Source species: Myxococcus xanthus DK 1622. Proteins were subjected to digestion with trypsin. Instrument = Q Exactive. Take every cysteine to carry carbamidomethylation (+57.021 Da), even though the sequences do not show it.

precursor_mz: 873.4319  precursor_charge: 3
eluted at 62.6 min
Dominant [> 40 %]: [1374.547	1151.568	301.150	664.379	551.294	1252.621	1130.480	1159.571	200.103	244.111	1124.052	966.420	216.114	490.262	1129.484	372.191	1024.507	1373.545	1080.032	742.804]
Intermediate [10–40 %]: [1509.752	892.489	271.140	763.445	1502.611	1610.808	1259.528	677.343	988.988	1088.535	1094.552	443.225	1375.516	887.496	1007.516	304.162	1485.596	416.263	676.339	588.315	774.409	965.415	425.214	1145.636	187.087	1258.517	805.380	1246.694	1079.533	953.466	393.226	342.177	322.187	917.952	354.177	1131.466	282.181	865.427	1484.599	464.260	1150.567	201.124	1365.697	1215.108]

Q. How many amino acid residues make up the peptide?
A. Residues: 27.

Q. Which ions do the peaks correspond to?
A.
- 322.187: y2
- 393.226: y3
- 464.260: y4
- 551.294: y5
- 664.379: y6
- 763.445: y7
- 892.489: y8
- 1007.516: y9
- 1094.552: y10
- 1151.568: y11
- 1252.621: y12
- 1365.697: y13
- 1509.752: y15
- 1610.808: y16
- 917.952: y18²⁺
- 953.466: y19²⁺
- 988.988: y20²⁺
- 1024.507: y21²⁺
- 1088.535: y22²⁺
- 1124.052: y23²⁺
- 1159.571: y24²⁺
- 301.150: b3
- 372.191: b4
- 443.225: b5
- 865.427: y17-H2O²⁺
- 1079.533: y22-H2O²⁺
- 1150.567: y24-H2O²⁺
- 354.177: b4-H2O
- 425.214: b5-H2O
- 200.103: int(AQ)
- 201.124: int(SL)
- 271.140: int(AQA)
- 342.177: int(AQAA)
- 1080.032: y22-H2O²⁺ iso1

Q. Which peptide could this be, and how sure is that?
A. TAQAAQAAASHTGSLTGSDEVLSAAFR
Chance of being right: 99%
Not ruled out: none found
Likely co-fragmented peptide: GWQDEYCEWSVER/2 at m/z 872.36, with y2 304.162, y4 490.262, y5 676.339, y6 805.380, y7 965.415